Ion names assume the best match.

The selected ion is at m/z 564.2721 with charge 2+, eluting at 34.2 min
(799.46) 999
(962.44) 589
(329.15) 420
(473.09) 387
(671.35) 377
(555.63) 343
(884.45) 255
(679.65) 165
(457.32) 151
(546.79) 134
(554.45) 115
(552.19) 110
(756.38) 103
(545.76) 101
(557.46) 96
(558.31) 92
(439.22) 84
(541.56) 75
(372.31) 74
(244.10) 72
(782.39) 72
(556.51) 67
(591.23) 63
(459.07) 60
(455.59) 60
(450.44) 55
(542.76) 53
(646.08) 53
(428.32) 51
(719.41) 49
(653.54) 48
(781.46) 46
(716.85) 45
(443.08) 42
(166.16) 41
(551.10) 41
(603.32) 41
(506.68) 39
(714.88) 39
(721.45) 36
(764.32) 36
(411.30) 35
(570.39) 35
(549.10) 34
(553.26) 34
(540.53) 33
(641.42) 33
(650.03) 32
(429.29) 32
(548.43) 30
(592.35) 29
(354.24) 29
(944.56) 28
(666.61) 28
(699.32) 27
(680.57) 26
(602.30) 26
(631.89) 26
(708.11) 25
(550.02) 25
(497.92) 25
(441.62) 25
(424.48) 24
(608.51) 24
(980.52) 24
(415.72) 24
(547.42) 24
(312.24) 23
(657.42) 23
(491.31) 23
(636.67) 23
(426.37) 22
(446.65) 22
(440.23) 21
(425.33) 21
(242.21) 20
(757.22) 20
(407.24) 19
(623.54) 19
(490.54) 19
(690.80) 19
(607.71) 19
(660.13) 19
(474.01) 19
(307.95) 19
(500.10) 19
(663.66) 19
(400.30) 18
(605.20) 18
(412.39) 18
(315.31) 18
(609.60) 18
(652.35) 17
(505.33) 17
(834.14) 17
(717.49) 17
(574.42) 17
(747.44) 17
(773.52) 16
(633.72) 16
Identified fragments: y1 +F (166.16), y2 +Y (329.15), y3 +Q (457.32), y4 +L (570.39), y5 +E (699.32), y6 +G (756.38), y7 +K (884.45), b2 +DQ (244.10), b3 +K (372.31), b5 +GE (558.31), b6 +L (671.35), b7 +Q (799.46), b8 +Y (962.44), y3-H2O (439.22), b3-H2O (354.24), b4-H2O (411.30), b7-H2O (781.46), b7-NH3 (782.39), b8-H2O (944.56), prec-H2O(2+) (555.63), y6 isotope (757.22)
ID: DQKGELQYF
ID confidence: near certain
Mods: none; Precursor mass error: +0.1 ppm; Intensity explained: 54%; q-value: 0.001; Neutral mass: 1126.530 Da; Cleavage: one end was not made by the enzyme

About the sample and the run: Sample species: Arabidopsis thaliana. Proteins were proteolysed with trypsin. Data were collected with CID fragmentation on LTQ Orbitrap. Fragment tolerance: 0.5 m/z.